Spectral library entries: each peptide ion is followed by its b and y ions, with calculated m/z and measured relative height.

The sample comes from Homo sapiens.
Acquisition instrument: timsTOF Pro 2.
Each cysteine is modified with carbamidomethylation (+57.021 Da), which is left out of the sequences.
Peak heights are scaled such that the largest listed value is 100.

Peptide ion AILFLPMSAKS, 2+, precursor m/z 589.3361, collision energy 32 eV
298.213 18 b3
305.182 38 y3
392.214 31 y4
445.281 17 b4
523.254 7 y5
558.365 37 b5
620.307 100 y6
733.391 55 y7
880.460 44 y8
993.544 40 y9

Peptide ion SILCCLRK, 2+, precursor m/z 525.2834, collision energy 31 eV
303.214 40 y2
416.298 52 y3
474.238 63 b4
576.329 59 y4
736.359 100 y5
747.353 75 b6
849.443 59 y6

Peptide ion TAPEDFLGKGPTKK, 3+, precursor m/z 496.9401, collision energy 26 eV
265.668 42 y5^2
275.208 88 y2
329.716 100 y6^2
376.255 36 y3
473.308 72 y4
488.303 36 y9^2
530.330 91 y5
545.816 53 y10^2
610.338 70 y11^2
658.425 30 y6
658.864 87 y12^2
694.383 63 y13^2
715.446 43 y7
828.530 30 y8
975.599 63 y9
1090.625 14 y10
1219.668 14 y11

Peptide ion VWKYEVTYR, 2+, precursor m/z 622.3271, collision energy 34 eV
439.230 12 y3
538.298 16 y4
577.313 12 b4
667.341 43 y5
830.404 100 y6
958.499 95 y7
1144.579 27 y8

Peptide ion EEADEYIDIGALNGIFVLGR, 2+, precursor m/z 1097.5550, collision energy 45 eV
232.140 51 y2
875.510 100 y8
965.373 41 b8
988.594 14 y9
1078.458 35 b9
1116.652 30 y11

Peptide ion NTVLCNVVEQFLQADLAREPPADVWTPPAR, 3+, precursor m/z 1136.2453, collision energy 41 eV
315.166 48 b3
428.250 11 b4
440.262 50 y4
541.309 23 y5
588.281 58 b5
603.817 30 y11^2
702.324 22 b6
727.389 28 y6
746.389 28 y13^2
801.392 35 b7
826.457 19 y7
900.461 34 b8
931.481 39 y17^2
995.511 37 y18^2
1029.503 19 b9
1052.053 9 y19^2
1101.055 60 b19^2
1109.574 21 y10
1125.587 31 y20^2
1189.616 22 y21^2
1254.138 38 y22^2
1291.139 40 b23^2
1303.672 100 y23^2
1304.630 69 b11
1335.669 42 y12
1353.206 25 y24^2
1410.227 32 y25^2
1417.714 11 b12
1484.237 9 b26^2
1490.243 34 y26^2
1491.770 12 y13
1545.773 23 b13
1546.785 41 y27^2

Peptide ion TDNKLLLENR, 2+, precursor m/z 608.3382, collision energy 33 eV
289.162 15 y2
331.125 12 b3
418.204 5 y3
459.220 14 b4
531.289 100 y4
572.304 5 b5
644.373 78 y5
685.388 10 b6
757.457 32 y6
798.472 11 b7
999.595 10 y8

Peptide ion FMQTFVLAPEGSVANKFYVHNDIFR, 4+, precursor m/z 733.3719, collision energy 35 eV
279.116 27 b2
322.187 54 y2
401.204 64 y6^2
407.175 100 b3
435.271 45 y3
450.738 25 y7^2
508.222 40 b4
532.270 37 y8^2
550.298 30 y4
655.291 19 b5
664.341 33 y5
726.873 45 y11^2
754.359 36 b6
762.391 35 y12^2
801.400 53 y6
855.442 11 y14^2
883.952 45 y15^2
900.469 21 y7
948.474 53 y16^2
997.000 49 y17^2
1032.519 52 y18^2
1063.532 21 y8
1089.061 20 y19^2
1138.595 44 y20^2
1210.600 21 y9
1338.695 21 y10
1452.738 35 y11
1523.775 10 y12

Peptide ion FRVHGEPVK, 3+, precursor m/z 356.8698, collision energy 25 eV
270.656 100 b4^2
299.166 80 b5^2
304.177 53 b2
343.234 50 y3
363.688 49 b6^2
403.245 59 b3
412.214 28 b7^2
529.298 27 y5
540.304 69 b4
597.326 44 b5
726.368 60 b6
823.421 21 b7

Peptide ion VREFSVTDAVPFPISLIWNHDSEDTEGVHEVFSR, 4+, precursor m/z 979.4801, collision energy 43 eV
385.219 21 b3
387.698 100 y6^2
552.788 83 b10^2
637.330 65 y5
1005.500 38 b9
1022.443 40 y17^2
1059.522 96 y9
1104.568 58 b10
1406.172 77 y24^2

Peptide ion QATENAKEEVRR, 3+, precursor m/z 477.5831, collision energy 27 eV
444.257 87 y7^2
501.278 100 y8^2
565.799 96 y9^2
616.323 72 y10^2
651.842 51 y11^2
688.374 55 y5